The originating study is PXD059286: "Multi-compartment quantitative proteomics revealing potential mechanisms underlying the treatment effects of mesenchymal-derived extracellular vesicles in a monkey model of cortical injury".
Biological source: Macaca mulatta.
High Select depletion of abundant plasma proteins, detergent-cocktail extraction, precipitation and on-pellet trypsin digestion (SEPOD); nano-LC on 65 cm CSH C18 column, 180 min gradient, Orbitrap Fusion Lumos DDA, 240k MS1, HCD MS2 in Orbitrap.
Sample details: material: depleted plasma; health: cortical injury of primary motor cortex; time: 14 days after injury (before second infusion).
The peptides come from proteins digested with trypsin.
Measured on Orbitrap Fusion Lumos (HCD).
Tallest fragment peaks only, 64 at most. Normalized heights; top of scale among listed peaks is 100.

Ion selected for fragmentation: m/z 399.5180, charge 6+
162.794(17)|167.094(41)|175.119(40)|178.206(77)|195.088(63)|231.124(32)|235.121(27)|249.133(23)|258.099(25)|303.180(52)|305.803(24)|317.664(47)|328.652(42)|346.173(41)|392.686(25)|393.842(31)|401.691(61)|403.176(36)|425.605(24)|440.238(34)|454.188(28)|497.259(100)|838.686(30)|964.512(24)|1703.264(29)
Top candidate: KC[Carbamidomethyl]NLGHGHKHEC[Carbamidomethyl]DQGHGHQR (confidence 90%)
Modifications: carbamidomethylation on C2 and carbamidomethylation on C12
Calculated monoisotopic mass: 2391.0570 Da
Precursor error: +3.1 ppm
Cleavages seen: 8 of 19
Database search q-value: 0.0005
Source protein: Cystatin kininogen-type domain-containing protein (KNG1, G7MK69)
Measured neutral mass: 2391.064 Da
Explained peaks:
162.794(17) = n/a|167.094(41) = internal GH-28|175.119(40) = y1|178.206(77) = n/a|195.088(63) = internal GH|231.124(32) = n/a|235.121(27) = n/a|249.133(23) = y4^2|258.099(25) = n/a|303.180(52) = y2|305.803(24) = n/a|317.664(47) = y5^2|328.652(42) = n/a|346.173(41) = y6^2|392.686(25) = n/a|393.842(31) = n/a|401.691(61) = y7-17^2|403.176(36) = b3|425.605(24) = n/a|440.238(34) = y3|454.188(28) = y11^3|497.259(100) = y4|838.686(30) = n/a|964.512(24) = n/a|1703.264(29) = n/a